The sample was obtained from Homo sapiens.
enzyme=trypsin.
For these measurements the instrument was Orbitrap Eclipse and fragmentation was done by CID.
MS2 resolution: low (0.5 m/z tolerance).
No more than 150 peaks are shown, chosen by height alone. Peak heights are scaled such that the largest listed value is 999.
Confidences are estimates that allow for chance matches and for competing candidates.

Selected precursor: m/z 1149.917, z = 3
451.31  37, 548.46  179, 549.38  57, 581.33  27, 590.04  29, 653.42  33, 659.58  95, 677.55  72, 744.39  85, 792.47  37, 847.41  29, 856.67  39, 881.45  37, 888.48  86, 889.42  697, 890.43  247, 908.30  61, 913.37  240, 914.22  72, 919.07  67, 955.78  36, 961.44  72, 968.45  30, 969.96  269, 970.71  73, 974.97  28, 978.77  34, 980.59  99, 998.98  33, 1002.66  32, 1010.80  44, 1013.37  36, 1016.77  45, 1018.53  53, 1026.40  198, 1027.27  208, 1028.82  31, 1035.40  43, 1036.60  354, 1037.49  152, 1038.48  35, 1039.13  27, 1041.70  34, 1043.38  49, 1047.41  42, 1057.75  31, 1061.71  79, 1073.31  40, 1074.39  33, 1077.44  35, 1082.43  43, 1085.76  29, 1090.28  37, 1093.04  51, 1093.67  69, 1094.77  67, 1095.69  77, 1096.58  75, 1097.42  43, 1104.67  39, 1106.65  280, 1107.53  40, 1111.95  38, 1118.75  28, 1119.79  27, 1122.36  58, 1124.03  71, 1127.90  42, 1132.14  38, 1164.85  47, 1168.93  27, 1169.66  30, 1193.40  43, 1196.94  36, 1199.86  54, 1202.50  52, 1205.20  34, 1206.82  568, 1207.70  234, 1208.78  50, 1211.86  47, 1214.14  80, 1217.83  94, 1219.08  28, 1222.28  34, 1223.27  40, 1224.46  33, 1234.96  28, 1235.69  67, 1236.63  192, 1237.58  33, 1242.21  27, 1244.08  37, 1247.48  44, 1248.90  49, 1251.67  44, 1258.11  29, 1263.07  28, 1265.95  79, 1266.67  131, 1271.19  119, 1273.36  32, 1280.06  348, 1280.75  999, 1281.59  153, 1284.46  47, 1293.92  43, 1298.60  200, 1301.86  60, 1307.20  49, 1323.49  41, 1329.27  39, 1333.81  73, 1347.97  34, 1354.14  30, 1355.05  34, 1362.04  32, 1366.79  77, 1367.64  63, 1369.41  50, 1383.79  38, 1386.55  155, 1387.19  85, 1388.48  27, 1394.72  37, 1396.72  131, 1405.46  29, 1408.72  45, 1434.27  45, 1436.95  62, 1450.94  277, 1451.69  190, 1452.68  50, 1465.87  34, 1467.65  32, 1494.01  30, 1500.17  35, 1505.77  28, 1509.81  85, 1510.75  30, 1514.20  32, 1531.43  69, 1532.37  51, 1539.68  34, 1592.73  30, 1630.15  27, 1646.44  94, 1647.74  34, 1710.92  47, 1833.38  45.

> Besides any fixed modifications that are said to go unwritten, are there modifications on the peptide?
Yes, a TMTpro tag on the N-terminus, carbamidomethylation on C16 and a TMTpro tag on K24.

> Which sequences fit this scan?
(+304.21)-LYYHVLGTDQSEDILC(+57.02)AEFPDEPK(+304.21) [secure]

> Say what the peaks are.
{"451.31": "y1", "548.46": "y2", "549.38": "y2 13C", "581.33": "b2", "744.39": "b3", "792.47": "y4", "881.45": "b4", "889.42": "y5", "890.43": "y5 13C", "913.37": "b13++", "969.96": "b14++", "980.59": "b5", "1026.40": "b15++", "1036.60": "y6", "1037.49": "y6 13C", "1093.67": "b6", "1106.65": "b16++", "1206.82": "b18++", "1236.63": "y8", "1237.58": "y8 13C", "1251.67": "b8", "1271.19": "b19-H2O++", "1280.06": "b19++", "1366.79": "b9", "1367.64": "b9 13C", "1386.55": "b21++", "1396.72": "y9", "1450.94": "b22++", "1509.81": "y10", "1510.75": "y10 13C", "1710.92": "b12"}